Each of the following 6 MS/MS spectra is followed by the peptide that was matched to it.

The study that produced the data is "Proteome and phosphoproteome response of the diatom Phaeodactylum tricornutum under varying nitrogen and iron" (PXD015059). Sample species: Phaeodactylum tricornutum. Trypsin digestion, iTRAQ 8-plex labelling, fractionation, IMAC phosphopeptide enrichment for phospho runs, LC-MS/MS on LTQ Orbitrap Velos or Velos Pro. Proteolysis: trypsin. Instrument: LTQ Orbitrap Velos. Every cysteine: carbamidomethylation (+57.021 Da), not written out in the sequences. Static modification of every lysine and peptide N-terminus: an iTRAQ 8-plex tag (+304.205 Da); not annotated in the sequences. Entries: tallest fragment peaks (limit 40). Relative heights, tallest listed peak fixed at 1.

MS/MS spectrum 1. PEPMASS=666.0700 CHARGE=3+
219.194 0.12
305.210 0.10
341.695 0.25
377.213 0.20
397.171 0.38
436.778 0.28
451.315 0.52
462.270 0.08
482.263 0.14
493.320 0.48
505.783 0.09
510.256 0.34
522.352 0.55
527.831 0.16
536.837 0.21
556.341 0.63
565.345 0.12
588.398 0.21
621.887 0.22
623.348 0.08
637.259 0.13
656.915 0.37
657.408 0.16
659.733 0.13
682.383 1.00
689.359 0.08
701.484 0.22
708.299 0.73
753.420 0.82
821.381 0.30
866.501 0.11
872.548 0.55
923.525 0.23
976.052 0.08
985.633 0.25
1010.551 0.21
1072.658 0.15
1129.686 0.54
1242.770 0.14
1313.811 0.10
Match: VAIIGGGLSGLACAK via the M+1 peak
Chance of being right: 0.99
Alternatives: none
Peak annotations:
219.194 0.12 "?"
305.210 0.10 "intact tag"
341.695 0.25 "y3++"
377.213 0.20 "y4++"
397.171 0.38 "?"
436.778 0.28 "?"
451.315 0.52 "y1"
462.270 0.08 "y6++"
482.263 0.14 "?"
493.320 0.48 "?"
505.783 0.09 "y7++"
510.256 0.34 "?"
522.352 0.55 "y2"
527.831 0.16 "?"
536.837 0.21 "?"
556.341 0.63 "?"
565.345 0.12 "?"
588.398 0.21 "b3"
621.887 0.22 "?"
623.348 0.08 "?"
637.259 0.13 "?"
656.915 0.37 "?"
657.408 0.16 "?"
659.733 0.13 "precursor-H2O+++"
682.383 1.00 "y3"
689.359 0.08 "?"
701.484 0.22 "b4"
708.299 0.73 "?"
753.420 0.82 "y4"
821.381 0.30 "?"
866.501 0.11 "y5"
872.548 0.55 "b7"
923.525 0.23 "y6"
976.052 0.08 "?"
985.633 0.25 "b8"
1010.551 0.21 "y7"
1072.658 0.15 "b9"
1129.686 0.54 "b10"
1242.770 0.14 "b11"
1313.811 0.10 "b12"

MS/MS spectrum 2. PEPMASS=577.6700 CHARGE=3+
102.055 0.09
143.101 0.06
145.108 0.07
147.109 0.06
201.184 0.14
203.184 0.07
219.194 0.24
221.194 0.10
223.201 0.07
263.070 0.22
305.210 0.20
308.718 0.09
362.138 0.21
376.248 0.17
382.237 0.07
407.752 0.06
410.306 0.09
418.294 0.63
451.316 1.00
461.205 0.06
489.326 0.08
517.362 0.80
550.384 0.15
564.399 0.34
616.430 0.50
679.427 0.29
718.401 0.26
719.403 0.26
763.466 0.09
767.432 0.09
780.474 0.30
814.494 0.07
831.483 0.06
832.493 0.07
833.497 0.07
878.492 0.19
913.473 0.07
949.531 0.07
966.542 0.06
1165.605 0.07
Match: IVVM[+15.9949]DATDLK via the M+2 peak
Chance of being right: 0.99
Alternatives: none
Peak annotations:
102.055 0.09 "?"
143.101 0.06 "?"
145.108 0.07 "?"
147.109 0.06 "?"
201.184 0.14 "?"
203.184 0.07 "?"
219.194 0.24 "?"
221.194 0.10 "?"
223.201 0.07 "?"
263.070 0.22 "int. M[+15.9949]D"
305.210 0.20 "intact tag"
308.718 0.09 "?"
362.138 0.21 "int. VM[+15.9949]D"
376.248 0.17 "?"
382.237 0.07 "?"
407.752 0.06 "?"
410.306 0.09 "?"
418.294 0.63 "b1"
451.316 1.00 "y1"
461.205 0.06 "int. VVM[+15.9949]D"
489.326 0.08 "?"
517.362 0.80 "b2"
550.384 0.15 "?"
564.399 0.34 "y2"
616.430 0.50 "b3"
679.427 0.29 "y3"
718.401 0.26 "?"
719.403 0.26 "?"
763.466 0.09 "b4"
767.432 0.09 "?"
780.474 0.30 "y4"
814.494 0.07 "b5-CH4SO"
831.483 0.06 "?"
832.493 0.07 "?"
833.497 0.07 "y5-H2O"
878.492 0.19 "b5"
913.473 0.07 "?"
949.531 0.07 "b6"
966.542 0.06 "y6"
1165.605 0.07 "b8"

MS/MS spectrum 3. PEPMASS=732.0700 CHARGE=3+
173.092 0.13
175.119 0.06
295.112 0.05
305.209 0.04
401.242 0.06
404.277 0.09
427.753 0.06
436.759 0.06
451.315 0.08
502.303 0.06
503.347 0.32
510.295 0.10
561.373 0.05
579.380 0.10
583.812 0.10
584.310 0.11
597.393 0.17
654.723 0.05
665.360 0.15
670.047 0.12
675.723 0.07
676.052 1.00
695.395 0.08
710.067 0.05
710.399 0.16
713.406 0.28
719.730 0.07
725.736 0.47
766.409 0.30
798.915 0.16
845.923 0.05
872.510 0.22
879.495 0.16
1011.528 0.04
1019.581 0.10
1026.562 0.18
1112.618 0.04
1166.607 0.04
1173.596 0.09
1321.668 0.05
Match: VVPNSAFM[+15.9949]FLTYEVVR via the M+2 peak
Chance of being right: 0.99
Alternatives: none
Peak annotations:
173.092 0.13 "?"
175.119 0.06 "y1"
295.112 0.05 "?"
305.209 0.04 "?"
401.242 0.06 "?"
404.277 0.09 "b1"
427.753 0.06 "?"
436.759 0.06 "?"
451.315 0.08 "?"
502.303 0.06 "y4"
503.347 0.32 "b2"
510.295 0.10 "?"
561.373 0.05 "?"
579.380 0.10 "?"
583.812 0.10 "?"
584.310 0.11 "?"
597.393 0.17 "?"
654.723 0.05 "?"
665.360 0.15 "y5"
670.047 0.12 "?"
675.723 0.07 "?"
676.052 1.00 "?"
695.395 0.08 "?"
710.067 0.05 "precursor-CH4SO+++"
710.399 0.16 "precursor-CH4SO+++ isotope"
713.406 0.28 "?"
719.730 0.07 "?"
725.736 0.47 "?"
766.409 0.30 "y6"
798.915 0.16 "?"
845.923 0.05 "?"
872.510 0.22 "b6"
879.495 0.16 "y7"
1011.528 0.04 "?"
1019.581 0.10 "b7"
1026.562 0.18 "y8"
1112.618 0.04 "?"
1166.607 0.04 "b8"
1173.596 0.09 "y9"
1321.668 0.05 "?"

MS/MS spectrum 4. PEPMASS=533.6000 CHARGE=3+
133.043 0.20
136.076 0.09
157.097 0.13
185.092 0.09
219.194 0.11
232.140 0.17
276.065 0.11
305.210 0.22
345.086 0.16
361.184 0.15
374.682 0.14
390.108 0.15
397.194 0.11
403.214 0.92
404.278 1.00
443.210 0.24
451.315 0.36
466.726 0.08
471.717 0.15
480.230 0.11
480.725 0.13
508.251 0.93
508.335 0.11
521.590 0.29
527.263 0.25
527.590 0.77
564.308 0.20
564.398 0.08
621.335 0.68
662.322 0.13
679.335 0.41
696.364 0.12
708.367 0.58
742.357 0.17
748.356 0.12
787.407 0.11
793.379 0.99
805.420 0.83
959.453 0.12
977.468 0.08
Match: VCDNPSIFEGR via the M+1 peak
Chance of being right: 0.99
Alternatives: none
Peak annotations:
133.043 0.20 "imm. C(cam)"
136.076 0.09 "?"
157.097 0.13 "int. PS-CO"
185.092 0.09 "int. PS"
219.194 0.11 "?"
232.140 0.17 "y2"
276.065 0.11 "int. CD"
305.210 0.22 "intact tag"
345.086 0.16 "?"
361.184 0.15 "y3"
374.682 0.14 "?"
390.108 0.15 "int. CDN"
397.194 0.11 "?"
403.214 0.92 "y7++"
404.278 1.00 "b1"
443.210 0.24 "?"
451.315 0.36 "?"
466.726 0.08 "?"
471.717 0.15 "?"
480.230 0.11 "?"
480.725 0.13 "?"
508.251 0.93 "y4"
508.335 0.11 "?"
521.590 0.29 "?"
527.263 0.25 "precursor-H2O+++"
527.590 0.77 "precursor-NH3+++"
564.308 0.20 "b2"
564.398 0.08 "?"
621.335 0.68 "y5"
662.322 0.13 "?"
679.335 0.41 "b3"
696.364 0.12 "?"
708.367 0.58 "y6"
742.357 0.17 "?"
748.356 0.12 "?"
787.407 0.11 "y7-H2O"
793.379 0.99 "b4"
805.420 0.83 "y7"
959.453 0.12 "b6-H2O"
977.468 0.08 "b6"

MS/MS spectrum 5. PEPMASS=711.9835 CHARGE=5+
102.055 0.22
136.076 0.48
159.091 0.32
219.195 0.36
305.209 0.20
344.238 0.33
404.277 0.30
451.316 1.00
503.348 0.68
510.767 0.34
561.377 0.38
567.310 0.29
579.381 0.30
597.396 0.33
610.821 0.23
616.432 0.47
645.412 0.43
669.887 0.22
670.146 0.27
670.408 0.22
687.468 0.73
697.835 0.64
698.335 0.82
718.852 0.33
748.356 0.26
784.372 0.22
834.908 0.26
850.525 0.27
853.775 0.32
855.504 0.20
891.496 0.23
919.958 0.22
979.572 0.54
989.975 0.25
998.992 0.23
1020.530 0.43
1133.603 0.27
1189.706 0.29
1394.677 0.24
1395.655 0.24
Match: VVIAYEPIWAIGTGLTATPEQAQDTHEAIR via the M+1 peak
Chance of being right: 0.85
Alternatives: none
Peak annotations:
102.055 0.22 "imm. E"
136.076 0.48 "imm. Y"
159.091 0.32 "imm. W"
219.195 0.36 "?"
305.209 0.20 "intact tag"
344.238 0.33 "?"
404.277 0.30 "b1"
451.316 1.00 "?"
503.348 0.68 "b2"
510.767 0.34 "?"
561.377 0.38 "?"
567.310 0.29 "?"
579.381 0.30 "?"
597.396 0.33 "?"
610.821 0.23 "?"
616.432 0.47 "b3"
645.412 0.43 "?"
669.887 0.22 "?"
670.146 0.27 "?"
670.408 0.22 "?"
687.468 0.73 "b4"
697.835 0.64 "y12++"
698.335 0.82 "y12++ isotope"
718.852 0.33 "?"
748.356 0.26 "y13++"
784.372 0.22 "?"
834.908 0.26 "?"
850.525 0.27 "b5"
853.775 0.32 "?"
855.504 0.20 "?"
891.496 0.23 "?"
919.958 0.22 "?"
979.572 0.54 "b6"
989.975 0.25 "y19-NH3++"
998.992 0.23 "?"
1020.530 0.43 "?"
1133.603 0.27 "?"
1189.706 0.29 "b8"
1394.677 0.24 "?"
1395.655 0.24 "?"

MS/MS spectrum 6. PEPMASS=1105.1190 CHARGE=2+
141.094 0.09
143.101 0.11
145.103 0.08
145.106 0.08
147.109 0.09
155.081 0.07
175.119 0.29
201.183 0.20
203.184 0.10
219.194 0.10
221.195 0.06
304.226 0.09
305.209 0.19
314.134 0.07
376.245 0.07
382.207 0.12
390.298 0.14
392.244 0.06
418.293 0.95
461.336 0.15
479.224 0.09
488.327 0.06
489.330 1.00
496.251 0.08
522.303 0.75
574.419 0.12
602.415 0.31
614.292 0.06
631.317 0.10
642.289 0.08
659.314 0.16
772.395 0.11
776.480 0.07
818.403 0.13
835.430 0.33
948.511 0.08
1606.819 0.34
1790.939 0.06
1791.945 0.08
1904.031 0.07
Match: LALPGLNNYIPTDFSLR via the M+1 peak
Chance of being right: 0.90
Alternatives: none
Peak annotations:
141.094 0.09 "?"
143.101 0.11 "?"
145.103 0.08 "?"
145.106 0.08 "?"
147.109 0.09 "?"
155.081 0.07 "int. PG"
175.119 0.29 "y1"
201.183 0.20 "?"
203.184 0.10 "?"
219.194 0.10 "?"
221.195 0.06 "?"
304.226 0.09 "?"
305.209 0.19 "?"
314.134 0.07 "int. PTD"
376.245 0.07 "?"
382.207 0.12 "int. PGLN"
390.298 0.14 "a1"
392.244 0.06 "?"
418.293 0.95 "b1"
461.336 0.15 "a2"
479.224 0.09 "?"
488.327 0.06 "?"
489.330 1.00 "b2"
496.251 0.08 "int. PGLNN"
522.303 0.75 "y4"
574.419 0.12 "a3"
602.415 0.31 "b3"
614.292 0.06 "?"
631.317 0.10 "?"
642.289 0.08 "?"
659.314 0.16 "int. PGLNNY"
772.395 0.11 "?"
776.480 0.07 "?"
818.403 0.13 "y7-NH3"
835.430 0.33 "y7"
948.511 0.08 "y8"
1606.819 0.34 "y14"
1790.939 0.06 "y16"
1791.945 0.08 "y16 isotope"
1904.031 0.07 "?"